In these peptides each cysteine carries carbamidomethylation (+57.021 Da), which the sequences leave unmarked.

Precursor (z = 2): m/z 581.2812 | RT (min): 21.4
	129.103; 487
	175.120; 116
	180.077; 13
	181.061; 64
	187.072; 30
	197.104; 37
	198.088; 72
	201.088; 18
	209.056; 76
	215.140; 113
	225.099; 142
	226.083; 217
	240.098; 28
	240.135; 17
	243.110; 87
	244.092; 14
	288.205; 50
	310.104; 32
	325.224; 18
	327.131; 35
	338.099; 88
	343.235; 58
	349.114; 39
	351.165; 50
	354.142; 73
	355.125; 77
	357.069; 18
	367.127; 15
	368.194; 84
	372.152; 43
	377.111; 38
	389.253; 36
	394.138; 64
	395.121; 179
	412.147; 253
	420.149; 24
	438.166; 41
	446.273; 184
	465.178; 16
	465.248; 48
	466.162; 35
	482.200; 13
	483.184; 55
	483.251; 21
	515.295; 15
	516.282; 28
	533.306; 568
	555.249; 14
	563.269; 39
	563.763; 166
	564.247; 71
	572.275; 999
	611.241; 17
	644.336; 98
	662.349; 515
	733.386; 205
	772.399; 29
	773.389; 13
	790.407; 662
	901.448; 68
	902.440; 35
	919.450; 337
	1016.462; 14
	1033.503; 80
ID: QNEGAESGTIR (very strong, 99%)
PTMs: none | Elemental formula: C45H76N16O20 | Calculated mass: 1160.5422 Da | Share of listed intensity explained: 72% | Neutral mass: 1160.548 Da
Peak assignments:
* 572.275 = p-H2O(2+)
* 790.407 = y8
* 533.306 = y5
* 662.349 = y6
* 919.450 = y9
* 412.147 = b4-NH3
* 226.083 = b2-NH3
* 733.386 = y7
* 446.273 = y4
* 225.099 = b2-H2O
* 175.120 = y1
* 215.140 = int(TI)
* 644.336 = y6-H2O
* 243.110 = b2
* 1033.503 = y10
* 355.125 = b3-NH3
* 354.142 = b3-H2O
* 901.448 = y9-H2O
* 483.184 = b5-NH3
* 288.205 = y2
* 372.152 = b3
* 389.253 = y3
* 187.072 = int(EG)
* 772.399 = y8-H2O
* 516.282 = y5-NH3
* 201.088 = int(AE)
* 611.241 = b6-H2O
* 515.295 = y5-H2O
* 244.092 = int(NE)
* 1016.462 = y10-NH3
* 773.389 = y8-NH3
* 482.200 = b5-H2O

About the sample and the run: The sample originates from Homo sapiens. Fragmentation technique: HCD.